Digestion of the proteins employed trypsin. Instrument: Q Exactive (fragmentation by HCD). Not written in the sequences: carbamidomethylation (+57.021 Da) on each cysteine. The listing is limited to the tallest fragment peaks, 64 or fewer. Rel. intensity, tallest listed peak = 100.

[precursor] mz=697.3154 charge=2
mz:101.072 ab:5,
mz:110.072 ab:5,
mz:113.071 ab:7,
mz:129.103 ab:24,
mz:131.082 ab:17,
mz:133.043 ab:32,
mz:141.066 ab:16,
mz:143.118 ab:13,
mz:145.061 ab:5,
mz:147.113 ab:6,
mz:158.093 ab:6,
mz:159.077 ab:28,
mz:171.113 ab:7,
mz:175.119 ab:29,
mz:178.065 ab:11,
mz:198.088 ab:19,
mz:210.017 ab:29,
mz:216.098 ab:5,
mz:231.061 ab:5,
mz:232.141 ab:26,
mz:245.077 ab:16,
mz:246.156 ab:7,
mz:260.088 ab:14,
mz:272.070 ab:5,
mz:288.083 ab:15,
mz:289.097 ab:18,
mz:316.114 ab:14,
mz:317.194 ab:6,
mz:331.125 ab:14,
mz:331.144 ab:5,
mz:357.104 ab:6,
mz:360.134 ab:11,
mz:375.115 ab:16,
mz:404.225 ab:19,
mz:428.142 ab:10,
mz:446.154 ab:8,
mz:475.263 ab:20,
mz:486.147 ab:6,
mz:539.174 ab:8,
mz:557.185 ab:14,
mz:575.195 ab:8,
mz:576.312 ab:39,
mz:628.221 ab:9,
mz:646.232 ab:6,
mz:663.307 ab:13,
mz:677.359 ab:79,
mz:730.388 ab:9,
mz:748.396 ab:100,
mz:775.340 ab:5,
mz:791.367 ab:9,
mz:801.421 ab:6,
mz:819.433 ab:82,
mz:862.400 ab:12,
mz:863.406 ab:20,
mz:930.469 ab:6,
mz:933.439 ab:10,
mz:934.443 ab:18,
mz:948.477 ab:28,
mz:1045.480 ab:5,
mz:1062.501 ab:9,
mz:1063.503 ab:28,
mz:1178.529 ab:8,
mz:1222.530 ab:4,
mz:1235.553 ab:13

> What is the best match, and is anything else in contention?
#1 ASGDDEAATTASAAR, probability 0.99

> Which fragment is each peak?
{"748.396": "y8", "819.433": "y9", "677.359": "y7", "576.312": "y6", "175.119": "y1", "948.477": "y10", "159.077": "b2", "1063.503": "y11", "475.263": "y5", "198.088": "b3-H2O", "404.225": "y4", "131.082": "a2", "141.066": "b2-H2O", "375.115": "internal SGDD", "245.077": "internal DE", "288.083": "internal GDD", "557.185": "b6-H2O", "260.088": "internal SGD", "331.125": "b4", "316.114": "internal DEA", "1235.553": "y13", "428.142": "b5-H2O", "628.221": "b7-H2O", "730.388": "y8-H2O", "575.195": "b6", "446.154": "b5", "1178.529": "y12", "246.156": "y2", "930.469": "y10-H2O", "317.194": "y3", "158.093": "y1-NH3", "801.421": "y9-H2O", "646.232": "b7", "216.098": "b3", "231.061": "internal DD", "145.061": "internal SG"}